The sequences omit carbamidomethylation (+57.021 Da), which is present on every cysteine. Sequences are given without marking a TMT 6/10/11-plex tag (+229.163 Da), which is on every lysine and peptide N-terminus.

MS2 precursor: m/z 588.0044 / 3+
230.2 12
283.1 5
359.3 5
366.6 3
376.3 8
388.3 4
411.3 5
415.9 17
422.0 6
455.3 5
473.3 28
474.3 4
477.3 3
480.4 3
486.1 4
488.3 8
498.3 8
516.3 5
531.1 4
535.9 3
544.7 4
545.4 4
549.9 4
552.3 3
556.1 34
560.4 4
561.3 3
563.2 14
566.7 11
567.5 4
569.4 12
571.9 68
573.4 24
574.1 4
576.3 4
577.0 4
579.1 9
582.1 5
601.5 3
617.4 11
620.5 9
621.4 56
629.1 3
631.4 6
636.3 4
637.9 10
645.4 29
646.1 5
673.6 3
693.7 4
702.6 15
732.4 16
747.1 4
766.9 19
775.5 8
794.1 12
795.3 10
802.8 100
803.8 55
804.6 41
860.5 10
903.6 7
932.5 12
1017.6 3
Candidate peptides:
#1 EEEWEKPK - very high, 99%
Modifications: only the fixed ones
Molecular formula: C72[13C]12H131N14[15N]3O23
Intensity explained: 21%
Cleavages seen: 7 of 7
Organism: Homo sapiens
Explained peaks: y1 376.3; y3++ 415.9; y2-H2O 455.3; y2 473.3; y2 M+1 474.3; y4++ 480.4; b2 488.3; y5++ 573.4; b3 617.4; y6++ 637.9; b6++ 645.4; y7++ 702.6; b5 932.5

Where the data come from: Species: Homo sapiens. Sample details: run type: fraction series; strain: Jurkat; material: cells; health: T-cell acute lymphoblastic leukemia cell line; time: 4 hours; tmt channels: vehicle (DMSO) x3, ALV1 1 µM, ALV2 1 µM; fraction: 24. Digestion enzyme: trypsin. Acquired on Orbitrap Fusion Lumos with CID. Fragments were measured at unit resolution, so match them within 0.5 m/z.